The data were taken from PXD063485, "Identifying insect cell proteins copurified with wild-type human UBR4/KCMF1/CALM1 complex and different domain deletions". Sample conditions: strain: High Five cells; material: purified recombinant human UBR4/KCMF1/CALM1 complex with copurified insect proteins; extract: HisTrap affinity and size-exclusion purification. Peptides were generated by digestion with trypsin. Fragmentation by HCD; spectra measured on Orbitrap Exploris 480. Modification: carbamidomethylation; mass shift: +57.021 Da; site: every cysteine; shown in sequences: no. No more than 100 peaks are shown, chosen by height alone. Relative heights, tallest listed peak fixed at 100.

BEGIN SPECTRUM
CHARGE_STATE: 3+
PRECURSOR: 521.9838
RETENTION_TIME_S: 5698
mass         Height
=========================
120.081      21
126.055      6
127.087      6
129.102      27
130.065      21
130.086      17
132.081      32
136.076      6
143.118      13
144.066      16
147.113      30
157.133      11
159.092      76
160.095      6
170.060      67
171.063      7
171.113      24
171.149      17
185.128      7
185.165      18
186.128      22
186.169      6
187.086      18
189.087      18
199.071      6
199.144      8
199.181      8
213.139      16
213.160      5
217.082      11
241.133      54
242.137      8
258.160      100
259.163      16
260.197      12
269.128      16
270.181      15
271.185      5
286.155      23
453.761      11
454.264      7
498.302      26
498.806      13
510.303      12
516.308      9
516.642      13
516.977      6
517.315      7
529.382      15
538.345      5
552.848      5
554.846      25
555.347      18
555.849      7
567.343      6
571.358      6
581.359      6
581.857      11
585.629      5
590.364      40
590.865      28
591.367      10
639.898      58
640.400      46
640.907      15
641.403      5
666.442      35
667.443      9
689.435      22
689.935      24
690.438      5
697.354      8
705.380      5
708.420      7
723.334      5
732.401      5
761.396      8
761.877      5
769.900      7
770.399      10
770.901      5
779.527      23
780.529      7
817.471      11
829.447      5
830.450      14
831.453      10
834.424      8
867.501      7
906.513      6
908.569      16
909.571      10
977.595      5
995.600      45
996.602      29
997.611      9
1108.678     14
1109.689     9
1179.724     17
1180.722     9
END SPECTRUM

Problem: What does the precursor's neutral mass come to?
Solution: 1562.930 Da = 3 × (m/z − 1.00728).

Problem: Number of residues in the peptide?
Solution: Number of residues: 13.

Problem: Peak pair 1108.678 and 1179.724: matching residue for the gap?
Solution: Peak-to-peak difference 71.046; matches alanine (A), residue mass 71.037.

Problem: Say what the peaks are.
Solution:
y1-H2O 129.102
y1-NH3 130.086
int VA-CO 143.118
y1 147.113
int AL-CO 157.133
imm. W 159.092
imm. W iso1 160.095
int VA 171.113
int VV-CO 171.149
int AL 185.128
int SE-CO 189.087
int SE-H2O 199.071
int VV 199.144
int SE 217.082
a2 258.160
a2 iso1 259.163
y2 260.197
int VVA 270.181
int VVA iso1 271.185
b2 286.155
y8 2+ 498.302
y8 2+ iso1 498.806
precursor-NH3 3+ 516.308
precursor-NH3 3+ iso1 516.642
precursor-NH3 3+ iso2 516.977
precursor-NH3 3+ iso3 517.315
y4 529.382
y9 2+ 554.846
y9 2+ iso1 555.347
y9 2+ iso2 555.849
y10-H2O 2+ 581.359
y10 2+ 590.364
y10 2+ iso1 590.865
y10 2+ iso2 591.367
y11 2+ 639.898
y11 2+ iso1 640.400
y11 2+ iso2 640.907
y5 666.442
y5 iso1 667.443
y12 2+ 689.435
y12 2+ iso1 689.935
y12 2+ iso2 690.438
y6 779.527
y6 iso1 780.529
y7 908.569
y7 iso1 909.571
y8-H2O 977.595
y8 995.600
y8 iso1 996.602
y8 iso2 997.611
y9 1108.678
y9 iso1 1109.689
y10 1179.724
y10 iso1 1180.722

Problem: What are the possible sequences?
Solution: WVVALSELHRILK
ID confidence: confident, 99%

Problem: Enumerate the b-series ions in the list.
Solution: b2.